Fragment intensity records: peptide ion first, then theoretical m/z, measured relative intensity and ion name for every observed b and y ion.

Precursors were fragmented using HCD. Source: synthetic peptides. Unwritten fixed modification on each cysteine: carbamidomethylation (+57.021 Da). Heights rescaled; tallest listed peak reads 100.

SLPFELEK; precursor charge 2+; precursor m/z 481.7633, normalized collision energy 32
147.113 11 y1
201.123 18 b2
276.155 6 y2
381.705 100 y6²⁺
389.239 14 y3
518.282 20 y4
665.350 37 y5
762.403 84 y6

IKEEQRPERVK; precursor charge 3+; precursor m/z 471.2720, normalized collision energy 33
242.186 1 b2
392.719 3 b6²⁺
402.282 1 y3
456.772 12 y7²⁺
521.294 10 y8²⁺
585.815 100 y9²⁺
628.378 5 y5
649.862 73 y10²⁺

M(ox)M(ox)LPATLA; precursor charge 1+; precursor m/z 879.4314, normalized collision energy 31
295.078 100 b2
304.187 9 y3
408.162 62 b3
472.277 56 y5
576.252 11 b5
585.361 12 y6
677.300 7 b6

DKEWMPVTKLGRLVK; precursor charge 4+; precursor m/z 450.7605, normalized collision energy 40
147.113 50 y1
187.090 5 b3²⁺
244.129 25 b2
246.181 8 y2
343.240 12 y6²⁺
359.265 6 y3
370.917 11 y10³⁺
373.172 41 b3
407.287 15 y7²⁺
457.811 38 y8²⁺
507.345 16 y9²⁺
515.366 2 y4
555.872 35 y10²⁺
559.251 27 b4
572.388 55 y5
621.392 2 y11²⁺
685.472 100 y6
690.292 18 b5
813.567 26 y7
914.615 55 y8
1013.683 9 y9

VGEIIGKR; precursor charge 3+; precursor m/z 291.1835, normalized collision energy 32
157.097 4 b2
175.119 66 y1
237.163 5 y4²⁺
286.140 5 b3
293.705 2 y5²⁺
303.214 6 y2
349.216 2 b7²⁺
360.235 95 y3
473.319 100 y4
586.404 43 y5

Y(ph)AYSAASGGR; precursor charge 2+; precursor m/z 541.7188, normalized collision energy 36
175.119 5 y1
232.140 2 y2
289.162 9 y3
315.074 28 b2
376.194 23 y4
447.231 42 y5
478.137 3 b3
518.268 50 y6
565.169 2 b4
605.300 100 y7
768.363 46 y8
839.401 8 y9

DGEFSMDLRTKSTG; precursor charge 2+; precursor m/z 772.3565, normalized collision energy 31
173.056 25 b2
177.087 6 y2
264.119 4 y3
302.098 100 b3
381.727 2 y7²⁺
392.214 6 y4
449.167 15 b4
493.262 8 y5
504.761 2 y9²⁺
536.199 10 b5
548.277 17 y10²⁺
621.811 50 y11²⁺
640.801 4 b11²⁺
649.363 12 y6
667.239 2 b6
684.317 27 b12²⁺
686.332 10 y12²⁺
714.843 27 y13²⁺
734.840 10 b13²⁺
762.447 46 y7
782.266 4 b7
877.474 33 y8
1008.514 31 y9
1051.451 8 b9
1095.546 65 y10
1152.499 6 b10
1242.615 29 y11
1280.594 10 b11

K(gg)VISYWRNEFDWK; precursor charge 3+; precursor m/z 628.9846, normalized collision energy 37
147.113 58 y1
333.192 100 y2
342.214 11 b2
448.219 9 y3
455.298 12 b3
590.780 3 y8²⁺
595.287 7 y4
672.312 6 y9²⁺
715.828 28 y10²⁺
772.370 35 y11²⁺
821.904 10 y12²⁺
1180.553 7 y8
1343.617 4 y9
1430.649 7 y10

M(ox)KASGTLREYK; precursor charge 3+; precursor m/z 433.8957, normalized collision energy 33
147.113 88 y1
276.138 22 b2
310.176 23 y2
347.175 7 b3
405.229 12 y6²⁺
433.740 33 y7²⁺
477.256 67 y8²⁺
495.755 14 b9²⁺
512.775 100 y9²⁺
576.822 24 y10²⁺
595.320 9 y4
708.404 10 y5
809.452 6 y6
866.473 17 y7
953.505 32 y8
1024.542 7 y9

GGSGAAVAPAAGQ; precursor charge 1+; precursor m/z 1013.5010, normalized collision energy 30
275.135 7 y3
330.141 6 b5
401.178 19 b6
443.225 100 y5
500.246 14 b7
514.262 41 y6
571.283 19 b8
739.373 8 b10
810.410 6 b11

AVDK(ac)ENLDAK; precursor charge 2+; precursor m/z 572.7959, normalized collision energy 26
147.113 29 y1
171.113 47 b2
218.150 31 y2
286.140 25 b3
333.177 15 y3
430.230 9 y7²⁺
446.261 9 y4
456.245 9 b4
487.743 34 y8²⁺
537.277 12 y9²⁺
560.304 19 y5
689.346 46 y6
859.452 24 y7
927.442 4 b8
974.479 100 y8

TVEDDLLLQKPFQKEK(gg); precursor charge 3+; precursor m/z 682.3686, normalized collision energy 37
201.123 60 b2
261.156 25 y1
330.166 2 b3
390.198 9 y2
445.193 21 b4
445.740 3 y6²⁺
509.788 8 y7²⁺
518.293 40 y3
560.220 2 b5
646.352 14 y4
686.901 9 y10²⁺
743.443 6 y11²⁺
793.420 12 y5
800.956 4 y12²⁺
828.454 2 b14²⁺
858.470 4 y13²⁺
890.473 100 y6
922.991 7 y14²⁺
1018.568 33 y7
1146.627 9 y8
1259.711 20 y9
1372.795 7 y10